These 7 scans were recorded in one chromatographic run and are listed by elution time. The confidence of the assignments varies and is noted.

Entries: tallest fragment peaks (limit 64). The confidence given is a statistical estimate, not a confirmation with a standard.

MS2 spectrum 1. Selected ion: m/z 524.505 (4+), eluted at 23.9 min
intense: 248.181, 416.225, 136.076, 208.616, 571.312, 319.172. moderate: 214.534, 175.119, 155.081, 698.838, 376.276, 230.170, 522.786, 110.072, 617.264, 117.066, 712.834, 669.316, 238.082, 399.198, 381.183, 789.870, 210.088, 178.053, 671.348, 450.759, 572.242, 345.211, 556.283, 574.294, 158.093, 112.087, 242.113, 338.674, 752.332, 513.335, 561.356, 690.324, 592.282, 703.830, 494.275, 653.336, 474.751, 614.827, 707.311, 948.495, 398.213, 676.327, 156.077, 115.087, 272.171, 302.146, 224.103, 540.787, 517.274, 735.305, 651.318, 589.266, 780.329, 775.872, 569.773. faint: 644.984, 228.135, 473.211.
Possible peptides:
* [+229.1629]-SGD[+57.0215]RSGYSSPGSPGTPGSR: 35%
Measured neutral mass: 2093.991 Da
Peak labels: imm. R-17 (112.087) | imm. Y (136.076) | y1-17 (158.093) | y1 (175.119) | y4^2 (208.616) | internal SPG-18 (224.103) | cleaved tag (230.170) | internal SPG (242.113) | y3-17 (302.146) | y3 (319.172) | y4-18 (398.213) | y4-17 (399.198) | y4 (416.225) | internal GD[+57.0215]RS (473.211) | y5 (517.274) | y6-18 (556.283) | y6 (574.294) | b9^2 (592.282) | y7-18 (653.336) | b11^2 (669.316) | y7 (671.348) | b12-18^2 (703.830) | b12^2 (712.834) | b14^2 (789.870)

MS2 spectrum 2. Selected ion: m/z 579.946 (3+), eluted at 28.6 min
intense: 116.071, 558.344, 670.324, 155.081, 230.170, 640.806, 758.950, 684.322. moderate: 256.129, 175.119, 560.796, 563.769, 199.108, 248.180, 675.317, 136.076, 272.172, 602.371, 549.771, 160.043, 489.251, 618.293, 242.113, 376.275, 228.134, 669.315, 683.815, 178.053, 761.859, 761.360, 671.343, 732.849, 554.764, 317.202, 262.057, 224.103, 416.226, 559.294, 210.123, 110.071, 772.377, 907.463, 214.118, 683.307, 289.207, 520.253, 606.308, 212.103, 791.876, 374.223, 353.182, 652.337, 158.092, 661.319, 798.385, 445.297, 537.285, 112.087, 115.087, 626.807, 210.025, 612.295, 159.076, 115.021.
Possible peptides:
* [+229.1629]-SGDRSGYSSPGSPGTP: 99%
Molecular formula: C69[13C]4H113N20[15N]O28 | Theoretical neutral mass: 1736.8168 Da | Matched intensity: 44% | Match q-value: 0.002 | Measured neutral mass: 1736.816 Da
Peak labels: imm. R-17 (112.087) | y1 (116.071) | imm. Y (136.076) | y2-18 (199.108) | internal SPG-18 (224.103) | cleaved tag (230.170) | internal SPG (242.113) | y3-18 (256.129) | a1 (289.207) | b1 (317.202) | y4-18 (353.182) | b2 (374.223) | b3 (489.251) | b8^2 (520.253) | b9-18^2 (554.764) | b9^2 (563.769) | y7 (612.295) | b11^2 (640.806) | b12-18^2 (675.317) | b12^2 (684.322) | b13^2 (732.849) | b14^2 (761.360) | b14^2 iso1 (761.859) | b6-17 (772.377)

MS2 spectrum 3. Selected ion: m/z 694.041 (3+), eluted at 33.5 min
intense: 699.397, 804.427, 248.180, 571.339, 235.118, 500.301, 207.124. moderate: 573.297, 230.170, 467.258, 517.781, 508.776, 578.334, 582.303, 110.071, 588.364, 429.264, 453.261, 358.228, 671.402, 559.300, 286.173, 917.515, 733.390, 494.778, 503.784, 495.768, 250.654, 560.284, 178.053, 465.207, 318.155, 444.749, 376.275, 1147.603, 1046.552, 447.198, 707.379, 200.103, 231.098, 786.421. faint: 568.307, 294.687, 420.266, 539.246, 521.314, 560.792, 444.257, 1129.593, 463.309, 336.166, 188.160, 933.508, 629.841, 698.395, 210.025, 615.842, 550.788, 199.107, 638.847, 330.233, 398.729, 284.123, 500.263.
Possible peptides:
* [+229.1629]-AGAAAGGTGPLAARAGEPAER: 40%
Measured neutral mass: 2079.101 Da
Peak labels: cleaved tag (230.170) | a2 (330.233) | b2 (358.228) | b3 (429.264) | b4 (500.301) | b5 (571.339) | b8 (786.421)

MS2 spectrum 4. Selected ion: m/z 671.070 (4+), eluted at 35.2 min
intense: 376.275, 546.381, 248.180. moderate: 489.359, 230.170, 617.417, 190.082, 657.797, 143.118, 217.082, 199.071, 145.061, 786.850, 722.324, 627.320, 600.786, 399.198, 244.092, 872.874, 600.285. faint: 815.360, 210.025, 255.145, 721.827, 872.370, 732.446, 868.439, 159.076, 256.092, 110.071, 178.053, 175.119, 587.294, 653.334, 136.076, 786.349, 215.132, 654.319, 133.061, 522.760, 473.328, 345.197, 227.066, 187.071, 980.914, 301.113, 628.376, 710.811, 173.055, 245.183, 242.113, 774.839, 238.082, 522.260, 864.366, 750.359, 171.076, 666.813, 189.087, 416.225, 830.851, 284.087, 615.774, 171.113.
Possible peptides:
* [+229.1629]-DQGGYTMH[+57.0215]QDQEGDTDAGLK[+229.1629]: 30%
Measured neutral mass: 2680.251 Da
Peak labels: imm. H (110.071) | imm. Y (136.076) | internal GL-28 (143.118) | internal GD-28 (145.061) | internal EG-28 (159.076) | internal GL (171.113) | internal GD (173.055) | internal EG (187.071) | internal DT-28 (189.087) | internal DT-18 (199.071) | internal DT (217.082) | cleaved tag (230.170) | internal QD (244.092) | y2^2 (245.183) | b1 (345.197) | y1 (376.275) | y2 (489.359) | y3 (546.381) | b4 (587.294) | y4 (617.417) | precursor-17^4 (666.813) | y5 (732.446) | b5 (750.359)

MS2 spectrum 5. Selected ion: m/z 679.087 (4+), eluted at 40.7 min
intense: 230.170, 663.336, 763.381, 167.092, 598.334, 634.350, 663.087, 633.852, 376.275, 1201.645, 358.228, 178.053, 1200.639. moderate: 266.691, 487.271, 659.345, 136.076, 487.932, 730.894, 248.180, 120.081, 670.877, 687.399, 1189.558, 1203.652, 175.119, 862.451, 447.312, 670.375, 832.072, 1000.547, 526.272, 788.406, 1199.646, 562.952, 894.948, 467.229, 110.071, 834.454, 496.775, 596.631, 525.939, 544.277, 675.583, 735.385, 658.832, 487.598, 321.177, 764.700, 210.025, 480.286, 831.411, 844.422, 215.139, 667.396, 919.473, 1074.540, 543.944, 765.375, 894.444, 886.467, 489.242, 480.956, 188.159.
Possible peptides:
* [+229.1629]-QEFEVM[+15.9949]EDH[+57.0215]AGTYGLGDRK[+229.1629]: 70%
Measured neutral mass: 2712.319 Da
Peak labels: imm. H (110.071) | imm. F (120.081) | imm. Y (136.076) | cleaved tag (230.170) | y2^2 (266.691) | b1 (358.228) | y1 (376.275) | b2 (487.271) | y11^3 (487.598) | y12^3 (525.939) | y12^3 iso1 (526.272) | y9^2 (598.334) | y10^2 (633.852) | y10^2 iso1 (634.350) | precursor-64^4 (663.087) | precursor-64^4 iso1 (663.336) | y4-17 (687.399) | y11^2 (730.894) | a4 (735.385) | b4 (763.381) | y12^2 (788.406) | a5 (834.454) | y13-17^2 (844.422) | b5 (862.451) | b8-64 (1189.558)

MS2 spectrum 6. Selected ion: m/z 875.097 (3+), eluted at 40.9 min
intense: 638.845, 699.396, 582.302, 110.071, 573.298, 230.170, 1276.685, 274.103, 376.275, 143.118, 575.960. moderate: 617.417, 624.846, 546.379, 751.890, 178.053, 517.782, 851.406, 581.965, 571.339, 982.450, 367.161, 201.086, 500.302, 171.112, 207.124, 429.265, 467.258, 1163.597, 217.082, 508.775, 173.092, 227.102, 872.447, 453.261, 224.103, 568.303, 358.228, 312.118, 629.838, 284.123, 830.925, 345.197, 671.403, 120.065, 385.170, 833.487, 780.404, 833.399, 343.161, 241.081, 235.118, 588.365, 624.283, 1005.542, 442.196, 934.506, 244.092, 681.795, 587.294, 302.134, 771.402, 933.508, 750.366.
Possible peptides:
* [+229.1629]-QAAAQPHTEIPEGTTAEEAGIGDT: 99%
Molecular formula: C107[13C]4H176N29[15N]O43 | Theoretical neutral mass: 2622.2612 Da | Matched intensity: 68% | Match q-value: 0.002 | Measured neutral mass: 2622.269 Da
Peak labels: imm. H (110.071) | y1 (120.065) | internal GI-28 (143.118) | internal GI (171.112) | internal TA (173.092) | internal AE (201.086) | internal PH-28 (207.124) | y2-18 (217.082) | internal PE (227.102) | cleaved tag (230.170) | internal PH (235.118) | y3-18 (274.103) | internal PEG (284.123) | internal TAE (302.134) | internal GIGD (343.161) | b1 (358.228) | internal PEGT (385.170) | b2 (429.265) | b7^2 (467.258) | b3 (500.302) | b8-18^2 (508.775) | b8^2 (517.782) | b4 (571.339) | b9-18^2 (573.298) | b9^2 (582.302) | b10-18^2 (629.838) | b10^2 (638.845) | a5 (671.403) | b5 (699.396) | b12^2 (751.890) | b13-18^2 (771.402) | b13^2 (780.404) | b14^2 (830.925) | b15-18^2 (872.447) | b7 (933.508) | b7 iso1 (934.506) | b9 (1163.597) | b10 (1276.685)

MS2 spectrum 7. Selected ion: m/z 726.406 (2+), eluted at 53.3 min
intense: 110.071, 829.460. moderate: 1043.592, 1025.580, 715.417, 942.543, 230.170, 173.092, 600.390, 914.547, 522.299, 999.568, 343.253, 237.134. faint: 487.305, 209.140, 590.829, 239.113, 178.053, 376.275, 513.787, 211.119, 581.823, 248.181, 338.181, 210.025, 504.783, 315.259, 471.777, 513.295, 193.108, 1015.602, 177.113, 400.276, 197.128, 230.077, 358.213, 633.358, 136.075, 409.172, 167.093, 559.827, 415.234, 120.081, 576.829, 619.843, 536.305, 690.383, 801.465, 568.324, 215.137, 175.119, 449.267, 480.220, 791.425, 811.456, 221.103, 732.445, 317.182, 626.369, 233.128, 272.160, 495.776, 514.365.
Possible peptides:
* [+229.1629]-IGSLDNITHVPG: 99%
Molecular formula: C61[13C]4H107N16[15N]O20 | Theoretical neutral mass: 1450.7983 Da | Matched intensity: 81% | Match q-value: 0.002 | Measured neutral mass: 1450.797 Da
Peak labels: imm. H (110.071) | y2 (173.092) | internal VP (197.128) | internal HV-28 (209.140) | internal TH-28 (211.119) | internal IT (215.137) | internal TH-18 (221.103) | internal DN (230.077) | cleaved tag (230.170) | internal HV (237.134) | internal TH (239.113) | y3 (272.160) | a1 (315.259) | internal THV (338.181) | b1 (343.253) | b2 (400.276) | b3 (487.305) | b9-18^2 (581.823) | b9^2 (590.829) | b4 (600.390) | b5 (715.417) | a6 (801.465) | b6-18 (811.456) | b6 (829.460) | a7 (914.547) | b7 (942.543) | a8 (1015.602) | b8-18 (1025.580) | b8 (1043.592)

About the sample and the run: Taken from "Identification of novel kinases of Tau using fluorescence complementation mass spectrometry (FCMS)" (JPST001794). Species: Homo sapiens. Recombinant Tau incubated with candidate kinase for in vitro phosphorylation, proteolytic digestion, LC-MS/MS phosphopeptide analysis. Conditions of this sample: treatment: in vitro phosphorylation by ZAP70. Digestion enzyme: trypsin.